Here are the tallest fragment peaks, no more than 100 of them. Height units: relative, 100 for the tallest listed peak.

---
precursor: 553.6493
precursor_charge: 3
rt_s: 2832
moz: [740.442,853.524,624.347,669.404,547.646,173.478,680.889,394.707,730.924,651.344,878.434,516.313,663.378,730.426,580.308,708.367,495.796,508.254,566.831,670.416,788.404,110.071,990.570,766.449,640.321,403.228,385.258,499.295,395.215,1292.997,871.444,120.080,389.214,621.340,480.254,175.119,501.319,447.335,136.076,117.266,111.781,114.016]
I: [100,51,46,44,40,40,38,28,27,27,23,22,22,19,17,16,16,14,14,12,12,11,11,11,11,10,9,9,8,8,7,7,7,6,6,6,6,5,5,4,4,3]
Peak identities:
| m/z | ion |
|---|---|
| 175.119 | y1 +R |
| 385.258 | y3 +PL |
| 499.295 | y4 +N |
| 669.404 | y6 +GL |
| 740.442 | y7 +A |
| 853.524 | y8 +I |
| 495.796 | y9^2 +H |
| 566.831 | y11^2 +AA |
| 624.347 | y12^2 +D |
| 680.889 | y13^2 +L |
| 730.426 | y14^2 +V |
| 580.308 | b6-H2O |
| 651.344 | b7-H2O |
| 788.404 | b8-H2O |
| 394.707 | b8-H2O^2 |
| 547.646 | precursor-H2O^3 |
| 110.071 | immonium H |
| 730.924 | y14^2 isotope |
Peptide: QAVLDAAHIAGLNPLR
Reliability: 0.99
Competing matches: none close
Modifications: none; Chemical formula: C73H123N23O21; Explained intensity: 66%; Cleavages seen: 11 of 15; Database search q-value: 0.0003; Source protein: Heat shock protein Pss1 (pss1, B6K708); Residues: 158-173; Organism: Schizosaccharomyces japonicus; Order not fixed by the main ion series: Q1-A2, G11-L12, P14-L15

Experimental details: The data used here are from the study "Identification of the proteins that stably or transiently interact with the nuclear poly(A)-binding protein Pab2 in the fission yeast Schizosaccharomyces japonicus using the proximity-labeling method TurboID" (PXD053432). Organism of origin: Schizosaccharomyces japonicus. Cells lysed in RIPA buffer; biotinylated proteins captured on streptavidin beads, trypsin-digested, desalted on SOLAµ plates; label-free nanoLC-MS/MS (Easy-nLC 1200, 60-min C18 gradient) on Orbitrap Fusion; MaxQuant search. The protease used was trypsin. Acquired on Orbitrap Fusion with HCD.